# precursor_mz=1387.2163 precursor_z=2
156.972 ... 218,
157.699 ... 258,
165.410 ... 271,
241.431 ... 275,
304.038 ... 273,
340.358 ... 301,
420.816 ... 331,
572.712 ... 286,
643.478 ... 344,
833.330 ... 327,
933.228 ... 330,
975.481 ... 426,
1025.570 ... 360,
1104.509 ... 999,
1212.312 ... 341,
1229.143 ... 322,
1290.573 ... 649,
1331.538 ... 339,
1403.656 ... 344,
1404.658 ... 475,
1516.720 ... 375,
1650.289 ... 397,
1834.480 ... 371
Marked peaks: 1104.509 [y_10], 1290.573 [y_12 +AD], 1403.656 [y_13 +I], 1516.720 [y_14 +I], 1404.658 [y_13 isotope]
Rank 1: ANGLVTLLDNFVIIADMNLAQDAADR
Confidence: 60%
Measured neutral mass: 2772.418 Da

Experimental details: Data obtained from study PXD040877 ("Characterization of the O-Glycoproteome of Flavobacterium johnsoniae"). The origin of the sample is Flavobacterium johnsoniae UW101. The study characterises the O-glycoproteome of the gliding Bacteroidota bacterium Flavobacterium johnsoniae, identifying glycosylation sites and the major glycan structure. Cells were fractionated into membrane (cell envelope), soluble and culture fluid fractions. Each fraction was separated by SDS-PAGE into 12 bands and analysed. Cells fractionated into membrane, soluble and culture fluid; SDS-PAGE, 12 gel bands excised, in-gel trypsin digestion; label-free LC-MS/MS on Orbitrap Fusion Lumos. Sample details: strain: UW101; extract: SDS-PAGE gel bands, trypsin digest. Protease used: trypsin. Tandem mass spectra were obtained on Orbitrap Fusion Lumos.